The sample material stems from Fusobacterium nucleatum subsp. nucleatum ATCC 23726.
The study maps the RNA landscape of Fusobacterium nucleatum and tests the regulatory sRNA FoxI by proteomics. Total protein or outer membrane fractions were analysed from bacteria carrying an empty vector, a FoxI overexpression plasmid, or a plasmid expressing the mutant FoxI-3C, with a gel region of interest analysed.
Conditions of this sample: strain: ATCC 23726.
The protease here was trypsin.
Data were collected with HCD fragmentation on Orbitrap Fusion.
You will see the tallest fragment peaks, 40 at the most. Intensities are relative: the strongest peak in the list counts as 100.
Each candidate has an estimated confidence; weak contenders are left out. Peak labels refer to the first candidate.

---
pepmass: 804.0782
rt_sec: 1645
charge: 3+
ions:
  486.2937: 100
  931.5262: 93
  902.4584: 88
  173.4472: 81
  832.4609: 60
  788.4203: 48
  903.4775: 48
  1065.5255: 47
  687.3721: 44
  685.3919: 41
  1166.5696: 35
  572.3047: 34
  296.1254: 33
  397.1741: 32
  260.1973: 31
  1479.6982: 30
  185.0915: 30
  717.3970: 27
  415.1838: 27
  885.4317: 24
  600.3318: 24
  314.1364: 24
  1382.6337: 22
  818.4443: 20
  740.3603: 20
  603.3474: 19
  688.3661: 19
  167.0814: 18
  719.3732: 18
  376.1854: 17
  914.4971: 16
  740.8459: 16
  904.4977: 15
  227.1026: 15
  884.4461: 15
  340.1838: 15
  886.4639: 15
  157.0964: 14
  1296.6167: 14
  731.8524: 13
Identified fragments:
| m/z | ion |
|---|---|
| 157.0964 | int. PS-CO |
| 167.0814 | int. PS-H2O |
| 185.0915 | int. PS |
| 227.1026 | int. PE |
| 260.1973 | y2+ |
| 296.1254 | int. PSE-H2O |
| 314.1364 | int. PSE |
| 376.1854 | int. DIF |
| 415.1838 | int. PSET |
| 486.2937 | y4+ |
| 572.3047 | b5+ |
| 600.3318 | y5+ |
| 685.3919 | b6+ |
| 687.3721 | y6+ |
| 740.3603 | y13++ |
| 788.4203 | y7+ |
| 832.4609 | b7+ |
| 884.4461 | y8-H2O+ |
| 885.4317 | y8-NH3+ |
| 902.4584 | y8+ |
| 914.4971 | b8-NH3+ |
| 931.5262 | b8+ |
| 1065.5255 | y9+ |
| 1166.5696 | y10+ |
| 1382.6337 | y12+ |
| 1479.6982 | y13+ |
Best hit: LTNKDIFVPSETYNTSNPELK [near certain]
Modifications: none | Monoisotopic mass: 2409.2064 Da | Protein match: Lipoprotein (HMPREF0397_1166, D5RD81)